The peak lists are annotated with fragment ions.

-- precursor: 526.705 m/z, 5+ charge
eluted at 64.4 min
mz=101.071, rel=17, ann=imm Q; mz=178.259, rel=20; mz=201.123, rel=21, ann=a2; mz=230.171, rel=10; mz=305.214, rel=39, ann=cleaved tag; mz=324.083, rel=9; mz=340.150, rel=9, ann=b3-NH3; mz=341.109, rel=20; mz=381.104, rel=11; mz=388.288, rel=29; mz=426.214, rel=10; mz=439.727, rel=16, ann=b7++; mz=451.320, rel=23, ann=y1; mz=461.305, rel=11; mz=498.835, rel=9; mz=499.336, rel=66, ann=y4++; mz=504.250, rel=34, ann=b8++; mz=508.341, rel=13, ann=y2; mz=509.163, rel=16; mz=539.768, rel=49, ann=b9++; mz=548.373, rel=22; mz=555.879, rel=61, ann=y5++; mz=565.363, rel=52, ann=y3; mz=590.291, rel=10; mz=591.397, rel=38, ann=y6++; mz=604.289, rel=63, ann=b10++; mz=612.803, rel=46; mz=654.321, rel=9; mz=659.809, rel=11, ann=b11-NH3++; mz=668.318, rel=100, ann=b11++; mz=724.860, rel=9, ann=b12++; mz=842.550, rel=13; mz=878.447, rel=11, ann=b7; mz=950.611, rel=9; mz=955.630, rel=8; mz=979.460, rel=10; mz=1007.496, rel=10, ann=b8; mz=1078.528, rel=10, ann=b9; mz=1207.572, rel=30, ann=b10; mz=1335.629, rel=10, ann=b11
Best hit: DLQHRLDEAEQLALK(+304.21)GGK(+304.21)
Assignment confidence: uncertain, 50%
Other possibilities: DLQHRLDEAEQIALK(+304.21)GGK(+304.21) (uncertain, 50%)
Neutral mass: 2628.489 Da

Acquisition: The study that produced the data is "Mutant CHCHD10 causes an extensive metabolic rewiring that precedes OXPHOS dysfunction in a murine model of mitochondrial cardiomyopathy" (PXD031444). The sample material stems from Mus musculus. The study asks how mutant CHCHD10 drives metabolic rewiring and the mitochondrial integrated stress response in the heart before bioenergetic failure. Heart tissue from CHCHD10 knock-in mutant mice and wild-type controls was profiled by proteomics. For digestion, trypsin was used. Precursors were fragmented using HCD; instrument: Orbitrap Fusion Lumos.